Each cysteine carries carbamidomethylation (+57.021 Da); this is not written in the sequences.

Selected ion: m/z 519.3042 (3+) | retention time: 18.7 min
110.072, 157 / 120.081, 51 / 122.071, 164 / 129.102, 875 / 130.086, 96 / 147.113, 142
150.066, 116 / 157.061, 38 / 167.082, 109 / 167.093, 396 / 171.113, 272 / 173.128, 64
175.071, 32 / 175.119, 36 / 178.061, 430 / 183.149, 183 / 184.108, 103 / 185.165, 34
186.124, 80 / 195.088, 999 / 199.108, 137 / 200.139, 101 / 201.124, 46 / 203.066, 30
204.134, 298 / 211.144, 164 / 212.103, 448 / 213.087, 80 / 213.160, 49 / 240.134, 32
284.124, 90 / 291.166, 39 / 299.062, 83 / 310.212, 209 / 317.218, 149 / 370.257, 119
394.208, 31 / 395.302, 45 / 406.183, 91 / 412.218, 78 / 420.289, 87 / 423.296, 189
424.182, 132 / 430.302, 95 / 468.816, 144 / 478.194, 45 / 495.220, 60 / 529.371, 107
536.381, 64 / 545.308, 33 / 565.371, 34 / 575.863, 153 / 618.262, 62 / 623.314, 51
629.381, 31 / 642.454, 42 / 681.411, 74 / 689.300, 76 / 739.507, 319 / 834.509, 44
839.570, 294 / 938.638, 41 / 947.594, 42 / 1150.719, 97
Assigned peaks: 110.072 [immonium H]; 129.102 [y1-H2O]; 130.086 [y1-NH3]; 147.113 [y1]; 167.093 [a2]; 186.124 [y2-H2O]; 195.088 [b2]; 204.134 [y2]; 284.124 [int PDA]; 310.212 [int PIV]; 317.218 [y3]; 370.257 [y7 2+]; 406.183 [b4]; 412.218 [int PDAK]; 423.296 [int PIVL]; 424.182 [int PNPD]; 430.302 [y4]; 495.220 [int PNPDA]; 529.371 [y5]; 536.381 [int PIVLI]; 575.863 [y11 2+]; 618.262 [b6]; 623.314 [int PNPDAK]; 642.454 [y6]; 681.411 [y13 2+]; 689.300 [b7]; 739.507 [y7]; 938.638 [y9]; 1150.719 [y11]
Best hit: GHPNPDAKPIVLIGK - confident
PTMs: none
Formula: C71H118N20O19
Calculated monoisotopic mass: 1554.8882 Da
Mass error: +1.6 ppm
Explained intensity: 59%
Organism: Aliivibrio salmonicida
Neutral mass: 1554.891 Da

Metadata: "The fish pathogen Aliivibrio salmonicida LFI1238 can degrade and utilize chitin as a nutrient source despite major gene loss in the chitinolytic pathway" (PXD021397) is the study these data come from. This one is from Aliivibrio salmonicida LFI1238. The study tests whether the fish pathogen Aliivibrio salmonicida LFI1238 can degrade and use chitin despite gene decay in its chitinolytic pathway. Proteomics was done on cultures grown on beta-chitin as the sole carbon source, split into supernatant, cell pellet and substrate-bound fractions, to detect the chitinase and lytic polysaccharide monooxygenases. The sample: strain: LFI1238; medium: minimal medium with 1% beta-chitin as sole carbon source; time: mid-exponential phase. Enzyme: trypsin. Which instrument and fragmentation? Q Exactive and HCD.